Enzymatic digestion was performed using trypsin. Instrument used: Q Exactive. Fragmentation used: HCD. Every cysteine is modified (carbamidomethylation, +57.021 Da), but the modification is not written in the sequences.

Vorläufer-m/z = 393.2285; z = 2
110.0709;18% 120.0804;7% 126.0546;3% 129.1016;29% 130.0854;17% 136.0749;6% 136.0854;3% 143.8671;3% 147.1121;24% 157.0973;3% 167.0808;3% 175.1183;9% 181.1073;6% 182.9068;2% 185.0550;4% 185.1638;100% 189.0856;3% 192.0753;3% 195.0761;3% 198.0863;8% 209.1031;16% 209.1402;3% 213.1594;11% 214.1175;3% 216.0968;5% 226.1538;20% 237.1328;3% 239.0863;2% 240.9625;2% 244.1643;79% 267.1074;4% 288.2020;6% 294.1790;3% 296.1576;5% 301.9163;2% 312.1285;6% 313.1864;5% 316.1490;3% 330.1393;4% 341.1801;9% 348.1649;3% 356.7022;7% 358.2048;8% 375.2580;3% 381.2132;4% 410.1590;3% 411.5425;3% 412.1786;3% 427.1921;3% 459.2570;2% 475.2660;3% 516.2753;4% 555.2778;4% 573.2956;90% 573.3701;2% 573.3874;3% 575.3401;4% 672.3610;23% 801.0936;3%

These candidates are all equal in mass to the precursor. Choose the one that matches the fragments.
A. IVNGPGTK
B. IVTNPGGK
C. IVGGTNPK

C, which is IVGGTNPK.

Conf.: 99%
Annotated peaks:
185.1638 a2
573.2956 y6
244.1643 y2
129.1016 y1-H2O
147.1121 y1
672.3610 y7
226.1538 y2-H2O
130.0854 y1-NH3
213.1594 b2
341.1801 y3-NH3
198.0863 int(TN-H2O)
358.2048 y3
216.0968 int(TN)
555.2778 y6-H2O
330.1393 int(GGTN)
516.2753 y5
157.0973 int(VG)
214.1175 int(VGG)
459.2570 y4